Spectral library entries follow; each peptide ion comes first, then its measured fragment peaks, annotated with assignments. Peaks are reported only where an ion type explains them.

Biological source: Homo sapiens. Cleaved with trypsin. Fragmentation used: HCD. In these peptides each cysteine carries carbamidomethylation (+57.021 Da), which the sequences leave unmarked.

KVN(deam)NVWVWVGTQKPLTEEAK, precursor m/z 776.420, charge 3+
m/z 129.10 I 1.000 <y1-H2O>
m/z 787.42 I 0.771 <y7>
m/z 1201.64 I 0.414 <y11>
m/z 1050.55 I 0.376 <y18²⁺>
m/z 159.09 I 0.333 <immonium W>
m/z 841.46 I 0.304 <b7>
m/z 218.15 I 0.263 <y2>
m/z 343.20 I 0.203 <b3>
m/z 770.41 I 0.193 <p-H2O³⁺>
m/z 1027.54 I 0.185 <b8>
m/z 147.11 I 0.172 <y1>
m/z 1486.79 I 0.162 <y13>
m/z 286.16 I 0.162 <VW internal>
m/z 329.15 I 0.126 <VN(deam)N internal>
m/z 1300.71 I 0.126 <y12>
m/z 742.39 I 0.126 <b6>
m/z 1126.61 I 0.079 <b9>
m/z 601.33 I 0.078 <y11²⁺>
m/z 993.03 I 0.077 <y17²⁺>
m/z 228.17 I 0.074 <b2>
m/z 1055.55 I 0.072 <b18²⁺>
m/z 886.47 I 0.069 <y15²⁺>
m/z 130.09 I 0.066 <y1-NH3>
m/z 577.29 I 0.066 <y5>
m/z 793.43 I 0.065 <y14²⁺>
m/z 1468.77 I 0.057 <y13-H2O>
m/z 1041.53 I 0.055 <y18-H2O²⁺>
m/z 1183.64 I 0.053 <b10>
Confidence: probable, 95%
Other contenders: KVNN(deam)VWVWVGTQKPLTEEAK | unlikely, 5%